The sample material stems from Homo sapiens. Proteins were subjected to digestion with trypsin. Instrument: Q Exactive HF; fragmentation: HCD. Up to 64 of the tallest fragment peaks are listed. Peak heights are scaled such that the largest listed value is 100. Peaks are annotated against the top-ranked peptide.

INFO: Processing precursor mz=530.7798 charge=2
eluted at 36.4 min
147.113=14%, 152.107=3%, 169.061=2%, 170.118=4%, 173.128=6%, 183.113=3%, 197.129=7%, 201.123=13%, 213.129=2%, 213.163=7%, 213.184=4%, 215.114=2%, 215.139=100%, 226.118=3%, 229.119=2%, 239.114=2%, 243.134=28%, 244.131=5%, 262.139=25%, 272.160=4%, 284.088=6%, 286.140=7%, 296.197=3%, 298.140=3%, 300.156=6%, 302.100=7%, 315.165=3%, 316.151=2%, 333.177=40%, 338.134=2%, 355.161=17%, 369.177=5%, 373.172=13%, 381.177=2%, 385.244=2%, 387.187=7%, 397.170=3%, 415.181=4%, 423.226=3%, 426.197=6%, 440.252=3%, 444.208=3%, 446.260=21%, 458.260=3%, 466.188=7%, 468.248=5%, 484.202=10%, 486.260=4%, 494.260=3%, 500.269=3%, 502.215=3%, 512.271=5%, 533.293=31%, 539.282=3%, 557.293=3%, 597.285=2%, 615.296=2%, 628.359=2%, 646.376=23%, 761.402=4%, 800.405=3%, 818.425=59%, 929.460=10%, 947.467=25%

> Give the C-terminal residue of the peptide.
Lysine, symbol K.

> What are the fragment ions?
y1 147.11; int. LS-CO 173.13; int. LS-H2O 183.11; int. LS 201.12; a2 215.14; int. DL 229.12; b2 243.13; y2-H2O 244.13; y2 262.14; a3 272.16; int. EGD-H2O 284.09; int. GDL 286.14; b3 300.16; int. EGD 302.10; y3-H2O 315.17; y3-NH3 316.15; y3 333.18; int. GDLS 373.17; int. LSLA 385.24; a4 387.19; b4-H2O 397.17; b4 415.18; y4 446.26; y5 533.29; b6-H2O 597.29; b6 615.30; y6 646.38; y7 761.40; y8 818.43; y9-H2O 929.46; y9 947.47

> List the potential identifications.
LEGDLSLADK 0.99

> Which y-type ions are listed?
y1, y2, y3, y4, y5, y6, y7, y8 and y9.

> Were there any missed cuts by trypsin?
None present.